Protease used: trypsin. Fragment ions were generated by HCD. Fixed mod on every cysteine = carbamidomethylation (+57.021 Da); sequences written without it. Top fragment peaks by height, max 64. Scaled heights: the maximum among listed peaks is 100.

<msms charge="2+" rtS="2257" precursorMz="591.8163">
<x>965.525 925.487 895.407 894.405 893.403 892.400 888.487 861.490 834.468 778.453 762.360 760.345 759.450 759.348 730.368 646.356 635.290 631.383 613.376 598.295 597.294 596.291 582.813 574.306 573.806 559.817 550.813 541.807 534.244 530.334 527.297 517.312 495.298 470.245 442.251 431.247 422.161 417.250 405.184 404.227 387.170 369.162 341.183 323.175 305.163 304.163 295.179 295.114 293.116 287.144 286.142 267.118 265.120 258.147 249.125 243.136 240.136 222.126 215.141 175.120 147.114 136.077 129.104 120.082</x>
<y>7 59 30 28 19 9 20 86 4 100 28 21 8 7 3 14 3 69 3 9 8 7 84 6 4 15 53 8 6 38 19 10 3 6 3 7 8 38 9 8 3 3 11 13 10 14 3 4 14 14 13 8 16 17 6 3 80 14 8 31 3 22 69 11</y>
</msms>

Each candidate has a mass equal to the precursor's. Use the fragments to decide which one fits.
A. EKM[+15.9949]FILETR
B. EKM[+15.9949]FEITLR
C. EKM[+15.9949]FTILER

Answer: C
Matched ions (b and y): 7 for A, 8 for B and 10 for C.

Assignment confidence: 0.99
Assigned peaks: 175.120 y1, 304.163 y2, 417.250 y3, 530.334 y4, 631.383 y5, 778.453 y6, 925.487 y7, 527.297 y8^2+, 258.147 b2, 405.184 b3, 613.376 y5-18, 861.490 y7-64, 495.298 y8-64^2+, 240.136 b2-18, 341.183 b3-64, 387.170 b3-18, 534.244 b4-18, 635.290 b5-18, 559.817 precursor-64^2+, 582.813 precursor-18^2+, 215.141 int. TI, 243.136 int. LE, 249.125 int. FT, 267.118 int. M[+15.9949]F-28, 295.114 int. M[+15.9949]F, 120.082 imm F